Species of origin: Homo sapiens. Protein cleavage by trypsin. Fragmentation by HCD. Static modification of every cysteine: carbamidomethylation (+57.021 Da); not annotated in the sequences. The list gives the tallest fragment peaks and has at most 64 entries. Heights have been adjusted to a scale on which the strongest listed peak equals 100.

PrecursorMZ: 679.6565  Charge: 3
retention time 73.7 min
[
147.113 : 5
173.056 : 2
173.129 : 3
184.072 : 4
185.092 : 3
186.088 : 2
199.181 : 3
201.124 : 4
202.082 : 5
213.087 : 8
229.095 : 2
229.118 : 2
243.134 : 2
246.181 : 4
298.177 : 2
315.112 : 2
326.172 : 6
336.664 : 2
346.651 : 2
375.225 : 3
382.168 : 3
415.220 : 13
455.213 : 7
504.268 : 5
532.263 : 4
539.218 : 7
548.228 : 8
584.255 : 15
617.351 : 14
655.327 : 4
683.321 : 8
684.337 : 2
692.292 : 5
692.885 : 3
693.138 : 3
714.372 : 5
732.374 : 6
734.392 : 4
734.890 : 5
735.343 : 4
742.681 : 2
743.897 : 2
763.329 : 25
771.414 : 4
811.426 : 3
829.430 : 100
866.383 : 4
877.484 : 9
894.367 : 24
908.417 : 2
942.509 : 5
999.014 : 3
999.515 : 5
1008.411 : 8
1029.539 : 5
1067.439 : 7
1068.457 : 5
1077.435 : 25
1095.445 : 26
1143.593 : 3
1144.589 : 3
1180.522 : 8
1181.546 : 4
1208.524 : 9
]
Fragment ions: 147.11 y(1) | 246.18 y(2) | 375.23 y(3) | 504.27 y(4) | 617.35 y(5) | 732.37 y(6) | 829.43 y(7) | 415.22 y(7)++ | 942.51 y(8) | 1029.54 y(9) | 1143.59 y(10) | 229.10 b(2) | 532.26 b(4) | 692.29 b(5) | 346.65 b(5)++ | 763.33 b(6) | 382.17 b(6)++ | 894.37 b(7) | 1008.41 b(8) | 1095.45 b(9) | 548.23 b(9)++ | 1208.52 b(10) | 714.37 y(6)-H2O | 811.43 y(7)-H2O | 1077.44 b(9)-H2O | 539.22 b(9)-H2O++ | 173.13 SL-CO internal | 184.07 NS-H2O internal | 185.09 PD-CO internal | 201.12 SL internal | 202.08 NS internal | 213.09 PD internal | 229.12 DI internal | 243.13 IE internal | 298.18 SLP internal | 326.17 LPD internal | 455.21 PDIE internal | 584.26 PDIEE internal | 683.32 PDIEEV internal | 1144.59 y(10) iso1
Candidate: [+43.0058]-ANFRCAMNSLPDIEEVK
Probability correct: 99%
Not ruled out: -
Modifications: carbamylation on the N-terminus; Chemical formula: C85H137N25O29S2; Theoretical neutral mass: 2035.9455 Da; Error: +1.0 ppm; Explained intensity: 82%